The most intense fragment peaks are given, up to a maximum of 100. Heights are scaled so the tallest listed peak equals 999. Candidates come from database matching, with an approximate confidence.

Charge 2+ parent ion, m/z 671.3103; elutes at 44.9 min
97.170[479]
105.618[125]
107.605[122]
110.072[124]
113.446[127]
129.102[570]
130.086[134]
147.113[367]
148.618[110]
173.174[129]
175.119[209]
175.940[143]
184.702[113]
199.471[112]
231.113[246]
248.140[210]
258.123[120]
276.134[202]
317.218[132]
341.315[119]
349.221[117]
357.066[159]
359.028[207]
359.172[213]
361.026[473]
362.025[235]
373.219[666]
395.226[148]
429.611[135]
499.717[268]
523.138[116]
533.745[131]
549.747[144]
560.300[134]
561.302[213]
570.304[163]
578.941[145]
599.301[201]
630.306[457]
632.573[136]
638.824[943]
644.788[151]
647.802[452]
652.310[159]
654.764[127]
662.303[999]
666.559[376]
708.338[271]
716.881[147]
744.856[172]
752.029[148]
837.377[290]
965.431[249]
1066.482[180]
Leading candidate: QFTQEM(+15.99)STPTR 99%
Modifications: oxidation on M6
Chemical formula: C55H88N16O21S
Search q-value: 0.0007
Organism: Drosophila melanogaster
Measured neutral mass: 1340.606 Da
Order taken from the database: Q1-F2, S7-T8, P9-T10
Peak identities: 175.12 y1 | 248.14 a2 | 258.12 b2-H2O | 276.13 b2 | 359.17 b3-H2O | 373.22 y3 | 533.75 y9++ | 561.30 y5 | 662.30 p-H2O++ | 708.34 y6 | 837.38 y7 | 965.43 y8 | 1066.48 y9

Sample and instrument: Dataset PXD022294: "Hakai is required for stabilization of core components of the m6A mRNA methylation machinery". Organism: Drosophila melanogaster. The sample: strain: S2R+; material: cells; genotype: control knockdown (lacZ dsRNA). Digestion of the proteins employed trypsin. Recorded with HCD fragmentation (instrument: Q Exactive Plus).